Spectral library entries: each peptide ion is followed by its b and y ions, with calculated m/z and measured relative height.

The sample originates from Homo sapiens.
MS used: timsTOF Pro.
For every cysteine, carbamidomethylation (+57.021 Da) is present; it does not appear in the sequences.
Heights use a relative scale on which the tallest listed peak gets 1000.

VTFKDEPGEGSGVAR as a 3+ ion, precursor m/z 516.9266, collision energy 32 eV
345.224/265 "y3"
402.246/424 "y4"
546.299/1000 "y6"
591.314/492 "b5"
601.294/864 "y12^2"
675.342/318 "y7"
720.356/545 "b6"
732.363/849 "y8"
829.416/364 "y9"
958.459/462 "y10"
1073.486/386 "y11"

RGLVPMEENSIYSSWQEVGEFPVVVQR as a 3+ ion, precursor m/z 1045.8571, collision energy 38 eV
402.246/858 "y3"
426.282/752 "b4"
501.314/858 "y4"
557.271/504 "b10^2"
695.345/991 "b12^2"
697.436/920 "y6"
830.428/779 "y14^2"
844.504/584 "y7"
873.944/646 "y15^2"
875.417/761 "b15^2"
955.476/558 "y16^2"
973.547/672 "y8"
1003.967/566 "b17^2"
1012.018/655 "y17^2"
1030.568/682 "y9"
1053.502/496 "b18^2"
1082.012/504 "b19^2"
1129.636/628 "y10"
1146.534/620 "b20^2"
1220.068/752 "b21^2"
1226.620/566 "b11"
1258.679/89 "y11"
1318.129/292 "b23^2"
1355.645/522 "y23^2"
1367.663/1000 "b24^2"
1389.683/195 "b12"
1417.197/186 "b25^2"

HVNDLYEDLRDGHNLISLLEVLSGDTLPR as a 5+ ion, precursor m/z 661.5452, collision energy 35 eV
486.303/306 "y4"
601.330/639 "y5"
658.352/417 "y6"
700.393/660 "y13^2"
745.384/826 "y7"
858.468/424 "y8"
896.424/569 "b15^2"
952.966/764 "b16^2"
957.536/396 "y9"
986.421/1000 "b8"